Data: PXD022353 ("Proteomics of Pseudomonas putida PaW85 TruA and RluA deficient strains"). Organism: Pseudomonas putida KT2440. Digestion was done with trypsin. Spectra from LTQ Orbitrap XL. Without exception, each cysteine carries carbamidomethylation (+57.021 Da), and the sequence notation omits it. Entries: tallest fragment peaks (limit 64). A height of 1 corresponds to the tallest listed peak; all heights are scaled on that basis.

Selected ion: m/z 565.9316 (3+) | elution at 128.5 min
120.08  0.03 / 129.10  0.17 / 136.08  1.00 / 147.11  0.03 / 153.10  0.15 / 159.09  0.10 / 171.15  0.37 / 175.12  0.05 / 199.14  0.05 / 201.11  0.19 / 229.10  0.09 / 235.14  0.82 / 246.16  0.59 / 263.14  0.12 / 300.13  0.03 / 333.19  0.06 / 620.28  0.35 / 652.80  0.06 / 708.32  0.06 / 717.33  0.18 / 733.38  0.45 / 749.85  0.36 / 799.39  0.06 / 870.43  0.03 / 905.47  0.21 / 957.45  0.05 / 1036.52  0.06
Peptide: YVEAEFSHIGAMDAR (near certain)
Theoretical neutral mass: 1694.7723 Da
Share of listed intensity explained: 66%
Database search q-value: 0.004
Protein's organism: Pseudomonas putida
Stretches of unproven order: Y1-V2, A4-F6, G10-D13
Ion assignments: immonium F (120.08), immonium Y (136.08), y1 (175.12), a2 (235.14), y2 (246.16), b2 (263.14), y6 (620.28), y12 2+ (652.80), y13-H2O 2+ (708.32), y13 2+ (717.33), y7 (733.38), y8 (870.43), y9 (957.45)